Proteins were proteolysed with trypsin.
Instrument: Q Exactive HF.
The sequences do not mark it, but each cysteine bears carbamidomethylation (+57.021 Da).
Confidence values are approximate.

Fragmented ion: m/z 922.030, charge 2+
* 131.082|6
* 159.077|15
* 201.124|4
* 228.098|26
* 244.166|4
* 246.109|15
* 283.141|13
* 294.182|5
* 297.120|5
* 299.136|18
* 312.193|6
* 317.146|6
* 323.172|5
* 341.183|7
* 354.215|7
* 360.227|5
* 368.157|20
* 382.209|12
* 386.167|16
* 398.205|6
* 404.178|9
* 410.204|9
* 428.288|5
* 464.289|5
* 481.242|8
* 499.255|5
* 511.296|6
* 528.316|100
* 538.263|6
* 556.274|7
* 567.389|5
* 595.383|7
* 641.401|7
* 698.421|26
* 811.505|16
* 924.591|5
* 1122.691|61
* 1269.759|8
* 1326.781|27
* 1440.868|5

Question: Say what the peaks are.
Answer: 360.227 = y3 | 528.316 = y5 | 641.401 = y6 | 698.421 = y7 | 811.505 = y8 | 924.591 = y9 | 1122.691 = y11 | 1269.759 = y12 | 1326.781 = y13 | 159.077 = b2 | 246.109 = b3 | 317.146 = b4 | 404.178 = b5 | 228.098 = b3-H2O | 299.136 = b4-H2O | 386.167 = b5-H2O | 499.255 = b6-H2O | 556.274 = b7-H2O | 131.082 = a2 | 201.124 = internal-SI | 283.141 = internal-PAN | 294.182 = internal-PTI-H2O | 312.193 = internal-PTI | 382.209 = internal-PANV | 595.383 = internal-PTILGL

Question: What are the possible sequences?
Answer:
1) SASASIGFPTILGLPANVK	99%

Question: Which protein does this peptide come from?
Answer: Vitellogenin A (VgA, A0A1L5LBJ0, Locusta migratoria), residues 416 to 434.